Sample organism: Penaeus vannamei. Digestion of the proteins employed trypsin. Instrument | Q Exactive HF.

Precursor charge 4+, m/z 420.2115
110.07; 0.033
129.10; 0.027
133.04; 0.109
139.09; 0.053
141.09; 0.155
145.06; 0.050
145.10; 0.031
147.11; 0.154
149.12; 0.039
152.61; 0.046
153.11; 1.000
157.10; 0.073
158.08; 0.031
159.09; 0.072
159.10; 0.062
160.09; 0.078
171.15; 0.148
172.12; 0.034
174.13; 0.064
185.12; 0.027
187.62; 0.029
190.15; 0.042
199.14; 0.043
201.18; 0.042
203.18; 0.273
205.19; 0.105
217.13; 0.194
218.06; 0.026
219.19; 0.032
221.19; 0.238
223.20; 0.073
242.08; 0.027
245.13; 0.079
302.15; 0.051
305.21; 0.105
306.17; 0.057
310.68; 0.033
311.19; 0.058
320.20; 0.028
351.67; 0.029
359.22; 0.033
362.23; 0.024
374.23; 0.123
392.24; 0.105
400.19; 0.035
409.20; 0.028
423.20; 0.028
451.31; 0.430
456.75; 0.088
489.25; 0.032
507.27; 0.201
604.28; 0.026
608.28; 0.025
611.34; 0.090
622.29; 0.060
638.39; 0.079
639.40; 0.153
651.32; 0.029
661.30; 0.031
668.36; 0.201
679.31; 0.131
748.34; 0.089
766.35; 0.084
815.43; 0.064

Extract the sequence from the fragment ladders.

Converting the precursor at m/z 420.2115 (4+) to neutral mass gives 1676.817 Da.

The y-ion series, read from the C-terminus, with a start of 19.018 (water plus a proton):
y1 451.31: +432.29 = K(+304.21)
y2 611.34: +160.03 = C(+57.02)
y3 668.36: +57.02 = G
y4 815.43: +147.07 = F
Last y -> MH+ (whole peptide): 862.39 = a gap that this step does not resolve

Reading the b ions from the N-terminus, with a proton (1.007) as the start:
b1 392.24: +391.23 = S with the terminal +304.21
b2 507.27: +115.03 = D
b3 622.29: +115.02 = possibly D
b4 679.31: +57.02 = G
b5 766.35: +87.04 = S

From b 766.35, y 815.43 and the neutral mass: 97.05 = P

Sequence with mass gaps: [+304.2054]-SD[115.02 Da]GSPFGC[+57.0215]K[+304.2054].

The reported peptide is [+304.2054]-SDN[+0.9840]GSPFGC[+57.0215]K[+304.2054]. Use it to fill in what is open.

115.02 Da is N[+0.9840], whose residues add up to 115.027.
Whole peptide: calculated 1676.829 Da, measured 1676.817.

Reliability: 0.99
Explained peaks: 451.31 y1, 611.34 y2, 306.17 y2 2+, 668.36 y3, 815.43 y4, 456.75 y5 2+, 392.24 b1, 507.27 b2, 622.29 b3, 679.31 b4, 766.35 b5, 489.25 b2-H2O, 604.28 b3-H2O, 661.30 b4-H2O, 748.34 b5-H2O, 651.32 a4, 302.15 internal PFG, 133.04 imm. C(cam)